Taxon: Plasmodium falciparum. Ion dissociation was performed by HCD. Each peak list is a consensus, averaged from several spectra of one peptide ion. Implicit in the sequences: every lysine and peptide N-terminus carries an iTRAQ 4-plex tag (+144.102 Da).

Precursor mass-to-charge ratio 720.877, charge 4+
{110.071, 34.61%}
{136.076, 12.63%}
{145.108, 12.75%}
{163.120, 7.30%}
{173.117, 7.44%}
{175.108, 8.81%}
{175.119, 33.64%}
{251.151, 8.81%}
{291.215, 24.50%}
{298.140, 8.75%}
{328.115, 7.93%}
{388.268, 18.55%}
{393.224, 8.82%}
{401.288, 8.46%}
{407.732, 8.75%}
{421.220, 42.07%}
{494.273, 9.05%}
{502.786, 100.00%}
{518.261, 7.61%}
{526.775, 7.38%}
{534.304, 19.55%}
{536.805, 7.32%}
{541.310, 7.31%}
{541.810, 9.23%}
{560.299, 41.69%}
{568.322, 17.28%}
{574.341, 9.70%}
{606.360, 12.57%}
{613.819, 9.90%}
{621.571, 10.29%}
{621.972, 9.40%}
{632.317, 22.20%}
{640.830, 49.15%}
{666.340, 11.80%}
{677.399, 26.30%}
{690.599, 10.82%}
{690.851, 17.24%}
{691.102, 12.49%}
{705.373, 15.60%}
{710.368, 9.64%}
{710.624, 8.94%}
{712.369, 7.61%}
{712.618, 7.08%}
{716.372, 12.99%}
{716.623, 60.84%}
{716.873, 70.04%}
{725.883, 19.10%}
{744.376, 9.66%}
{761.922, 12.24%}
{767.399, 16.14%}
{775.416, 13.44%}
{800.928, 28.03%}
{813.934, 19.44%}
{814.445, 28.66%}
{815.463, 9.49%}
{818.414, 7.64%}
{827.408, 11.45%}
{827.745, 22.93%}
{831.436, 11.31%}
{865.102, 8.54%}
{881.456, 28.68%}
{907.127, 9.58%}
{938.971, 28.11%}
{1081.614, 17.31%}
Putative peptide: FGRFDREIDIGVPDDNGRFEILR (secure)
Calculated mass: 2879.4800 Da
Share of listed intensity explained: 57%
Cleavages seen: 11 of 22
Peak labels:
| m/z | ion |
|---|---|
| 145.108 | tag ion |
| 175.119 | y1 |
| 328.115 | internal PDD |
| 401.288 | y3 |
| 494.273 | y8-NH3^2 |
| 502.786 | y8^2 |
| 518.261 | b7-NH3^2 |
| 526.775 | b7^2 |
| 560.299 | y9^2 |
| 632.317 | b9-NH3^2 |
| 640.830 | b9^2 |
| 666.340 | y11^2 |
| 677.399 | y5 |
| 705.373 | y18^3 |
| 716.372 | precursor-H2O^4 |
| 716.623 | precursor-NH3^4 |
| 716.873 | b11-H2O^2 |
| 725.883 | b11^2 |
| 767.399 | b5 |
| 775.416 | b12^2 |
| 800.928 | y14^2 |
| 827.408 | b20^3 |
| 827.745 | b20^3 M+1 |
| 865.102 | b21^3 |
| 881.456 | b14^2 |
| 938.971 | b15^2 |